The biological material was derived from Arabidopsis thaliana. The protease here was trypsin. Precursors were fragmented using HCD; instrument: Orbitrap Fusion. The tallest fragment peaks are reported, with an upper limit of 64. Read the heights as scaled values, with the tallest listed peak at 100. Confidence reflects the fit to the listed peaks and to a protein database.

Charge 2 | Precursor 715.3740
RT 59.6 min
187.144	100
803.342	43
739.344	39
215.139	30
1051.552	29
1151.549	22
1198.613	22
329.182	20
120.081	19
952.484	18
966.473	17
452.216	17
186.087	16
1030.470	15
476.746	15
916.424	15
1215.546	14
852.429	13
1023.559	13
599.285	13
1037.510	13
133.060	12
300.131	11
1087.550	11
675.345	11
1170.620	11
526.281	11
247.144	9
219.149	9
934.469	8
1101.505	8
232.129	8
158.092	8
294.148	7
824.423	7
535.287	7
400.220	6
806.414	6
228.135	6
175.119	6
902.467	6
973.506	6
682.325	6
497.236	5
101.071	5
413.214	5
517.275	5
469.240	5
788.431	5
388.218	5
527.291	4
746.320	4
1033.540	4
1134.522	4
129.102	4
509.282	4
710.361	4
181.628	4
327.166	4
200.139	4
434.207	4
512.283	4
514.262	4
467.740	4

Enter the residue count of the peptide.
Peptide length = 13 residues.

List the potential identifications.
1. ELAGRPAEQVFVN - almost certain

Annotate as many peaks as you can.
y1 133.060, y2 232.129, b5 527.291, b8 824.423, b9 952.484, b9++ 476.746, b10 1051.552, b10++ 526.281, b11 1198.613, b5-H2O 509.282, b9-H2O 934.469, b9-H2O++ 467.740, b10-H2O 1033.540, b10-H2O++ 517.275, a2 215.139, a10 1023.559, a11 1170.620, imm(Q) 101.071, imm(F) 120.081

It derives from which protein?
Brefeldin A-inhibited guanine nucleotide-exchange protein 5 (BIG5, F4IXW2), residues 973 to 985; number of other genes with the same peptide: 4.

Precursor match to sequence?
The calculated value is m/z 715.3753, and the resulting error is -1.9 ppm.

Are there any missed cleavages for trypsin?
Missed sites: 0.